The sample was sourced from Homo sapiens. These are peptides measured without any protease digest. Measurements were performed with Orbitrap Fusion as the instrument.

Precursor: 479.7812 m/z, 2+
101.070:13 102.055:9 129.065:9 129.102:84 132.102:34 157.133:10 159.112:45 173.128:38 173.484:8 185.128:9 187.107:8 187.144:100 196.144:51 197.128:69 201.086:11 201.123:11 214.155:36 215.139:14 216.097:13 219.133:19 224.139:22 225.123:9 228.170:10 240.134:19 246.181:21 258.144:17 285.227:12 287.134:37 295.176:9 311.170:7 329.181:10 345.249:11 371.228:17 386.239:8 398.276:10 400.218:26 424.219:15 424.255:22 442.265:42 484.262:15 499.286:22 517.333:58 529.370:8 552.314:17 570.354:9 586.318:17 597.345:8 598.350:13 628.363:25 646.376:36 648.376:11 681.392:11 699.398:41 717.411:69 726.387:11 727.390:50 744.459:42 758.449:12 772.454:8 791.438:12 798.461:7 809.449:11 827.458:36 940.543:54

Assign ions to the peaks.
mz,ion
101.070,a1
102.055,imm E
132.102,y1
201.123,y2-18
214.155,a2
219.133,y2
224.139,b2-18
225.123,b2-17
258.144,y3-18
295.176,b3-18
311.170,int(AEK-18)
329.181,int(AEK)
371.228,y4-18
386.239,int(KLGS)
424.219,b4-18
442.265,int(LAEK)
517.333,y5
552.314,b5-18
628.363,y6-18
646.376,y6
699.398,y7-18
717.411,y7
809.449,b8-18
827.458,b8

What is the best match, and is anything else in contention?
QLAEKLGSL (near certain)

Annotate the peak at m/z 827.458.
The m/z 827.458 peak is b8, meaning the first 8 residues (QLAEKLGS), charge 1+.

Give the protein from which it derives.
Eukaryotic translation initiation factor 3 subunit C-like protein (EIF3CL, B5ME19), residues 859 to 867 (shared; other genes: 1).